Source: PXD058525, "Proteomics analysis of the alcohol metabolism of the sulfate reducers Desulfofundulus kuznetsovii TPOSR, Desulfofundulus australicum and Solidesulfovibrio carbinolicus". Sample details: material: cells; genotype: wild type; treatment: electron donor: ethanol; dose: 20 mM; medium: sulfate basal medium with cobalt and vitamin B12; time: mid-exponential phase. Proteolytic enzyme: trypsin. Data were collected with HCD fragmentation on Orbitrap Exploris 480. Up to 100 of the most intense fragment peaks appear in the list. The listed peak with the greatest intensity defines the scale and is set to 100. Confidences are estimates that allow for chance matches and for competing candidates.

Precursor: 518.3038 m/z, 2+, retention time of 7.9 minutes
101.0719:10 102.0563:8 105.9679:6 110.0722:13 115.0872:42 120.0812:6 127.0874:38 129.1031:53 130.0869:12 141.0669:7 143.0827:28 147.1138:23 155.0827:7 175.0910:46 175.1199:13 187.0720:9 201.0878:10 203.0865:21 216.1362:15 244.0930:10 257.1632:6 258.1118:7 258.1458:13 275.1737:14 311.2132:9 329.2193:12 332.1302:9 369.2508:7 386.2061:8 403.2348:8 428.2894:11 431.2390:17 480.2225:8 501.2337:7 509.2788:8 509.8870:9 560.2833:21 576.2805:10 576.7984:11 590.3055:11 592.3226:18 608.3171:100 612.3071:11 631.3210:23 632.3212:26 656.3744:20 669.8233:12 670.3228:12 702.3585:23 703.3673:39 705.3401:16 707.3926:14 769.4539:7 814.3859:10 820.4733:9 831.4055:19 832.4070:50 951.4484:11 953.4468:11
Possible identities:
#1 KSIVKSM[+15.9949]AR - confident, 98%
PTMs: oxidation on M7 | Explained intensity: 22% | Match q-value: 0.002 | From protein: Probable membrane transporter protein (SAMN02745218_01687, A0A1M4ZSI6) | Residues: 66-74 | Measured neutral mass: 1034.593 Da | Order not fixed by the main ion series: K1-S2, S6-A8
Fragment ions:
175.1199: y1
216.1362: b2
311.2132: b3-H2O
329.2193: b3
428.2894: b4
431.2390: b8++
480.2225: y4
590.3055: y5-H2O
608.3171: y5
707.3926: y6
820.4733: y7
Another precursor seems to contribute: AMEAAEAANR, charge 2, m/z 517.25; its peaks: b2 203.0865, b3 332.1302, y5 560.2833, y6 631.3210, y7 702.3585